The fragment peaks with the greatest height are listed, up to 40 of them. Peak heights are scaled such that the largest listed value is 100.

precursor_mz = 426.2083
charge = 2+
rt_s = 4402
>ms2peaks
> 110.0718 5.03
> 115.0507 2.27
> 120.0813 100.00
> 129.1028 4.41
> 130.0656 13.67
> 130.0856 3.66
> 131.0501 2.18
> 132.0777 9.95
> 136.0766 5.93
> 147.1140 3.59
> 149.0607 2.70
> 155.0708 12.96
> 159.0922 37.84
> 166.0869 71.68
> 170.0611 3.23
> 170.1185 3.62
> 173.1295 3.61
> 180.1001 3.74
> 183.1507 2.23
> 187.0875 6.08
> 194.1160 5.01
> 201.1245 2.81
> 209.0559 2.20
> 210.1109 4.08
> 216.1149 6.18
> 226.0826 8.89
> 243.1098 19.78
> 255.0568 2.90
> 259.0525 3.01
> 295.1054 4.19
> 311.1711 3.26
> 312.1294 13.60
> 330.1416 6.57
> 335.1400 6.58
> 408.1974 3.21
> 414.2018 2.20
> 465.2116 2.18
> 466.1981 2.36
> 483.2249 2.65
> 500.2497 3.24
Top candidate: NQSIGWF (confidence 95%)
Mods: none; Calculated mass: 850.3974 Da; Precursor error: +5.5 ppm; Matched intensity: 67%; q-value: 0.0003; Protein: Large ribosomal subunit protein mL59 (MRPL25, P23369); Position in protein: 151-157; Observed mass: 850.402 Da; Order not shown by the fragments: N1-Q2, I4-G5
Marked peaks:
* 120.0813 = F immonium
* 159.0922 = W immonium
* 166.0869 = y1
* 173.1295 = SI-CO internal
* 201.1245 = SI internal
* 226.0826 = b2-NH3
* 243.1098 = b2
* 312.1294 = b3-H2O
* 330.1416 = b3
* 483.2249 = b5-NH3
* 500.2497 = b5

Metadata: The sample was sourced from Saccharomyces cerevisiae. Recorded for this sample: material: mitochondria; genotype: fmp40 deletion; method: Orbitrap Exploris 480, DDA positive mode. Digested with trypsin. MS2 fragmentation method: HCD.